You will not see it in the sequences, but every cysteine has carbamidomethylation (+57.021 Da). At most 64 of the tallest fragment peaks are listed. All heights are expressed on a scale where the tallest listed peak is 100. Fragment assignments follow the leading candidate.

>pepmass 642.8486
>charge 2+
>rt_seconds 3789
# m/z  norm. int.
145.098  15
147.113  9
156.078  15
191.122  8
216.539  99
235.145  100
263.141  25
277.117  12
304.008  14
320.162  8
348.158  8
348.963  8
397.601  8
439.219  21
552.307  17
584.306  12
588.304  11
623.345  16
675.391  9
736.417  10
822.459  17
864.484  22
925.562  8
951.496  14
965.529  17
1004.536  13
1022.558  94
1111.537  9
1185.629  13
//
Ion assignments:
| m/z | ion |
|---|---|
| 147.113 | y1 +K |
| 439.219 | y3 +YE |
| 552.307 | y4 +L |
| 623.345 | y5 +A |
| 736.417 | y6 +L |
| 864.484 | y8 +GA |
| 965.529 | y9 +T |
| 1022.558 | y10 +G |
| 1185.629 | y11 +Y |
| 263.141 | b2 +VY |
| 320.162 | b3 +G |
| 1004.536 | y10-18 |
| 584.306 | y11-18(2+) |
| 235.145 | a2 |
Shortlist:
1. VYGTGALALYEK	very high, 99%
PTMs: none | Formula: C60H93N13O18 | Monoisotopic mass: 1283.6762 Da | Matched intensity: 60% | Species: Danio rerio | Neutral mass: 1283.683 Da | Order taken from the database: G5-A6, Y10-E11

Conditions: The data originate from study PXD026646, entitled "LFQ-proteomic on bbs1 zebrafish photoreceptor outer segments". This one is from Danio rerio. Sample conditions: material: photoreceptor outer segments (retina); genotype: wild type sibling; time: adult, 5 months; extract: sucrose gradient enriched outer segments. The enzyme used for digestion was trypsin. Acquired on Q Exactive HF with HCD.